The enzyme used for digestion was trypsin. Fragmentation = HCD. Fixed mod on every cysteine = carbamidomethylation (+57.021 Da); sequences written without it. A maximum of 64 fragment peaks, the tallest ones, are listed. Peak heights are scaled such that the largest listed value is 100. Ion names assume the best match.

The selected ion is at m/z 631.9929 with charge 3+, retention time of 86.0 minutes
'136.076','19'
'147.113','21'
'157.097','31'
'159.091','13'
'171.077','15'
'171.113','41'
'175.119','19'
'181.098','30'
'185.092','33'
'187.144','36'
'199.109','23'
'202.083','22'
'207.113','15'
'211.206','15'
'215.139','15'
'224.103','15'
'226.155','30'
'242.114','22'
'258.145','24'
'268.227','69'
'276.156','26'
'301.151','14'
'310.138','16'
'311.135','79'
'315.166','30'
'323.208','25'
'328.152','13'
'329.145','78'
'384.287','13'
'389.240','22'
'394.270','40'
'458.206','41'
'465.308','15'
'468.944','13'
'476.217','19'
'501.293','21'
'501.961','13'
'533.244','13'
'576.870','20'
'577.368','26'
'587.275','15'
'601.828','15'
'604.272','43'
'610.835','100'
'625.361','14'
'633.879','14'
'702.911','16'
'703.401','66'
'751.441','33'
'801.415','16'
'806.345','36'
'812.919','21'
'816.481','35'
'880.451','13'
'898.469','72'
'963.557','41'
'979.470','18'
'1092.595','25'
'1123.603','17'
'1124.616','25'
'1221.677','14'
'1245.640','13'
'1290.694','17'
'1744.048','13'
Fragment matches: y1 at 147.113, a2 at 157.097, b2 at 185.092, b3-H2O at 224.103, b3 at 242.114, y2-H2O at 258.145, y2 at 276.156, a4 at 301.151, PTE-H2O internal at 310.138, b4-H2O at 311.135, LSN internal at 315.166, PTE internal at 328.152, b4 at 329.145, y3 at 389.240, b5-H2O at 458.206, b5 at 476.217, b6 at 604.272, y6 at 703.401, y7 at 816.481, y8 at 963.557, y9 at 1092.595, y11 at 1290.694
Match: [Delta:H(2)C(2)]-ASGSFQPTEFLSNLLEK
P(correct): 0.90
Mods: an acetaldehyde adduct on the N-terminus
Bond coverage: 12 of 16
Measured neutral mass: 1892.957 Da
Order not shown by the fragments: A1-S2, P7-T8, S12-L14